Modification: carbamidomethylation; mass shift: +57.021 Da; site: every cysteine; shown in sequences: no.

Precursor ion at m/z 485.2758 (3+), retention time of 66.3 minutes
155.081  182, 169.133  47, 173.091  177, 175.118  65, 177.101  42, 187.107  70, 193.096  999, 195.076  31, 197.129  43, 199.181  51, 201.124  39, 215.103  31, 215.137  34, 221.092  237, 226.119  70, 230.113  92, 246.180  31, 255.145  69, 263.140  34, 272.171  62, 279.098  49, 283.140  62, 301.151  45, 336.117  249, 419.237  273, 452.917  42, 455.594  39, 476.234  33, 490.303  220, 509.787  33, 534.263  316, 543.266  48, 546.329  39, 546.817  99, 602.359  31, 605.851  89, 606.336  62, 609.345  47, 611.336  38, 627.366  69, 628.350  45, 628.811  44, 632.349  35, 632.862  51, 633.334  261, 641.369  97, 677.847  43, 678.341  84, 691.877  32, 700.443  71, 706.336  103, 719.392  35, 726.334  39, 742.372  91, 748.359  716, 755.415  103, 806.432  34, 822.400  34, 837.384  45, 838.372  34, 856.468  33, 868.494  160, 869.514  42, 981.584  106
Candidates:
- ATATQLLQHPFVK (confidence 0.99)
Modifications: none; Formula: C67H108N18O18; Intensity explained: 24%; Bonds covered: 9 of 12; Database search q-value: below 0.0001; Measured neutral mass: 1452.806 Da
What each peak is: y4 at 490.303, b2-H2O at 155.081, b2 at 173.091, y7 at 868.494, y8 at 981.584, y6 at 755.415, y9-NH3²⁺ at 546.817, y11²⁺ at 641.369, y10²⁺ at 605.851, b3-H2O at 226.119, y5 at 627.366, int(ATQ-H2O) at 283.140, y11-NH3²⁺ at 632.862, int(ATQ) at 301.151, y3²⁺ at 197.129, y2 at 246.180
Probable co-eluting peptide: GYDVDFPR (2+, m/z 484.72): y1 at 175.118, b2 at 221.092, y2 at 272.171, b3 at 336.117, y3 at 419.237, y4 at 534.263, y5 at 633.334, y6 at 748.359

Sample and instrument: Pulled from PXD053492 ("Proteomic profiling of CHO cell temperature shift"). The material is from Cricetulus griseus. Experimental condition: strain: CHO-K1 (monoclonal antibody producing); material: cells; medium: SFM-II; treatment: temperature shift to 31 °C. Cleavage enzyme: trypsin. MS/MS on Orbitrap Eclipse, fragmentation by HCD.